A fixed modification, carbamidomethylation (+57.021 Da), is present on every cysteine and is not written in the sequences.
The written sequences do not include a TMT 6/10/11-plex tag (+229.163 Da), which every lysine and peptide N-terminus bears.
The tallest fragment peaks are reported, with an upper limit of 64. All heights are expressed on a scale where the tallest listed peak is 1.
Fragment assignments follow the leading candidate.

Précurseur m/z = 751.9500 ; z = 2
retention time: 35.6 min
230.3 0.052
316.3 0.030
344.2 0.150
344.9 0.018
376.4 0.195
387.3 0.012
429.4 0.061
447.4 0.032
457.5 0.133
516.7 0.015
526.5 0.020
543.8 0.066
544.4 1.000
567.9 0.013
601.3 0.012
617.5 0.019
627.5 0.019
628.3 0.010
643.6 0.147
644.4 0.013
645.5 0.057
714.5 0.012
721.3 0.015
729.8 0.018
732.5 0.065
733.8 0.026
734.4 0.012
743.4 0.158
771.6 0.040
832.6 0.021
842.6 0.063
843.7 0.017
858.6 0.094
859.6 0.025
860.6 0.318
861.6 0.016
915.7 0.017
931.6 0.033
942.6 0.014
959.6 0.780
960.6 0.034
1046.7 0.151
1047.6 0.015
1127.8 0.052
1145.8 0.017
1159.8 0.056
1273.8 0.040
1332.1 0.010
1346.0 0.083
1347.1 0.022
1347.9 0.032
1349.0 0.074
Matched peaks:
- y1+, 376.4
- y2+, 447.4
- y4+, 643.6
- y5+, 771.6
- y6+, 858.6
- y7+, 959.6
- y8+, 1046.7
- y9+, 1159.8
- b1+, 344.2
- b2+, 457.5
- b4+, 645.5
- b5+, 732.5
- b6+, 860.6
- b9+, 1127.8
- b4-H2O+, 627.5
- b5-H2O+, 714.5
- b6-H2O+, 842.6
- a1+, 316.3
- a6+, 832.6
- a7+, 931.6
- y3+ or b3+, 544.4
- parent-H2O++, 743.4
- b4-H2O+ isotope, 628.3
- y4+ isotope, 644.4
- y6+ isotope, 859.6
- b6+ isotope, 861.6
- y7+ isotope, 960.6
- y8+ isotope, 1047.6
Best hit: NLSTSQVPAK, 99%
Molecular formula: C60[13C]8H117N15[15N]2O20 | Theoretical neutral mass: 1501.8870 Da | Precursor mass error: -1.0 ppm | Backbone bonds with an ion: 8 of 9 | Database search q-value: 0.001 | Protein: Carnitine O-acetyltransferase (Crat, P47934) | Neutral mass: 1501.885 Da | Termini: one end was not made by the enzyme | Residues the ladder does not order: V7-P8

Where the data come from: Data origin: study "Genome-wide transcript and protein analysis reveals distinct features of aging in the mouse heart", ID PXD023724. The sample was sourced from Mus musculus. Recorded for this sample: strain: Diversity Outbred; material: heart; mixed in run: 10 mice of ages 6, 12 and 18 months, both sexes. The digestion used trypsin. Spectra were acquired by CID fragmentation; the instrument was Orbitrap Fusion. Low-resolution MS/MS; allow 0.5 m/z on fragment masses.